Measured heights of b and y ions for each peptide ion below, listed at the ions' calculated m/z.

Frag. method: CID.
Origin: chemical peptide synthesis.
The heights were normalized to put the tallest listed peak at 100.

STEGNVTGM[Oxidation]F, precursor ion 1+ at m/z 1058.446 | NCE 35
mz:313.1216 int:6.0 (y2)
mz:318.1296 int:2.0 (b3)
mz:471.1908 int:52.0 (y4)
mz:489.1940 int:9.0 (b5)
mz:570.2592 int:58.0 (y5)
mz:588.2624 int:62.0 (b6)
mz:684.3021 int:16.0 (y6)
mz:689.3101 int:45.0 (b7)
mz:741.3236 int:64.0 (y7)
mz:746.3315 int:27.0 (b8)
mz:870.3662 int:53.0 (y8)
mz:893.3669 int:100.0 (b9)

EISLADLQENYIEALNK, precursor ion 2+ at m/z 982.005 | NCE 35
mz:374.2398 int:13.0 (y3)
mz:443.2500 int:2.0 (b4)
mz:445.2769 int:21.0 (y4)
mz:482.7585 int:3.0 (y8^2+)
mz:514.2871 int:5.0 (b5)
mz:574.3195 int:36.0 (y5)
mz:611.3091 int:21.0 (y10^2+)
mz:629.3141 int:10.0 (b6)
mz:687.4036 int:18.0 (y6)
mz:725.3646 int:4.0 (y12^2+)
mz:742.3981 int:8.0 (b7)
mz:760.8832 int:4.0 (y13^2+)
mz:817.4252 int:15.0 (y14^2+)
mz:850.4669 int:17.0 (y7)
mz:860.9412 int:37.0 (y15^2+)
mz:870.4567 int:10.0 (b8)
mz:917.4833 int:13.0 (y16^2+)
mz:964.5098 int:100.0 (y8)
mz:999.4993 int:5.0 (b9)
mz:1093.5524 int:56.0 (y9)
mz:1113.5422 int:4.0 (b10)
mz:1221.6110 int:43.0 (y10)
mz:1276.6056 int:10.0 (b11)
mz:1334.6951 int:12.0 (y11)
mz:1389.6897 int:14.0 (b12)
mz:1449.7220 int:28.0 (y12)
mz:1518.7322 int:10.0 (b13)
mz:1520.7592 int:11.0 (y13)
mz:1589.7693 int:7.0 (b14)
mz:1633.8431 int:4.0 (y14)
mz:1702.8534 int:9.0 (b15)
mz:1720.8752 int:10.0 (y15)
mz:1816.8964 int:2.0 (b16)

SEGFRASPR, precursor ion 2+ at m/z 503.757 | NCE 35
mz:175.1190 int:14.0 (y1)
mz:217.0819 int:7.0 (b2)
mz:272.1717 int:7.0 (y2)
mz:274.1034 int:4.0 (b3)
mz:293.6746 int:3.0 (y5^2+)
mz:359.2037 int:7.0 (y3)
mz:367.2088 int:2.0 (y6^2+)
mz:395.7196 int:100.0 (y7^2+)
mz:421.1718 int:3.0 (b4)
mz:430.2408 int:17.0 (y4)
mz:460.2408 int:2.0 (y8^2+)
mz:577.2729 int:6.0 (b5)
mz:586.3420 int:3.0 (y5)
mz:648.3100 int:2.0 (b6)
mz:733.4104 int:1.0 (y6)
mz:735.3420 int:10.0 (b7)
mz:790.4318 int:2.0 (y7)
mz:832.3948 int:5.0 (b8)